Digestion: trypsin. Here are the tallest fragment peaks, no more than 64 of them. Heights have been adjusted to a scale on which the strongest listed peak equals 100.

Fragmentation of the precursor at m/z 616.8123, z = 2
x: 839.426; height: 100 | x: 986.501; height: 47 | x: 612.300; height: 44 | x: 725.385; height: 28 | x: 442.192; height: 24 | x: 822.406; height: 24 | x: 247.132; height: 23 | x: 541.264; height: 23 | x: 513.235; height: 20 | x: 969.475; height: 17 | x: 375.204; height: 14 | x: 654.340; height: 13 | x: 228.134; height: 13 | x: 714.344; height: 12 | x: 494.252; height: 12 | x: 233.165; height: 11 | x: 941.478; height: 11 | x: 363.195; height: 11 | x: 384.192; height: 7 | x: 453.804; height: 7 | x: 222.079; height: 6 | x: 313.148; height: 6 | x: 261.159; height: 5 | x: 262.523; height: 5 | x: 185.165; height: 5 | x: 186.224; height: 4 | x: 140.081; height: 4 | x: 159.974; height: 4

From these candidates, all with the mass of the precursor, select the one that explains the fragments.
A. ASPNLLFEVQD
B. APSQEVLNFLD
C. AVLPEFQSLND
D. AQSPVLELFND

APSQEVLNFLD, option B. The number of matched b and y ions is 0 for A, 7 for B, 0 for C and 2 for D.

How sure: confident
What each peak is: a3 228.13; y2 247.13; internal LNF 375.20; b4 384.19; b5 513.24; internal PSQEV 541.26; b6 612.30; b7 725.39; b8-NH3 822.41; b8 839.43; b9-NH3 969.48; b9 986.50